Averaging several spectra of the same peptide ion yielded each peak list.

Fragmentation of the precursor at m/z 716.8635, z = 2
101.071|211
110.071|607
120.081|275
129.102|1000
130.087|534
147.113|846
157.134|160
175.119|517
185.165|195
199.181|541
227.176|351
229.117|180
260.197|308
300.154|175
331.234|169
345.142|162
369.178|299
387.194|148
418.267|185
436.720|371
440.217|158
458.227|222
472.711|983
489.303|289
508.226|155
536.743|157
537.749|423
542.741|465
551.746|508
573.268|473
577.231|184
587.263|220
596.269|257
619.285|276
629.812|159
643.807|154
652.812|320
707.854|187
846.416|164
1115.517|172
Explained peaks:
y1	147.113
y2	260.197
y3	331.234
y4	418.267
y5	489.303
b2	227.176
b8++	472.711
b9++	508.226
b10++	551.746
b11++	587.263
b12++	643.807
y1-H2O	129.102
y1-NH3	130.087
y7-H2O++	369.178
b10-H2O++	542.741
a2	199.181
p-H2O++	707.854
imm(H)	110.071
Putative peptide: LLAEHNLDASAIK plus a potassium ion in place of a proton (+37.956 Da), site not determined, probability 99%
Source protein: Dihydrolipoyllysine-residue succinyltransferase component of 2-oxoglutarate dehydrogenase complex (sucB, P0AFG6)
Residues: 121-133
Protein's organism: Escherichia coli

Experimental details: Organism(s): Escherichia coli. The peptide ions were fragmented by HCD.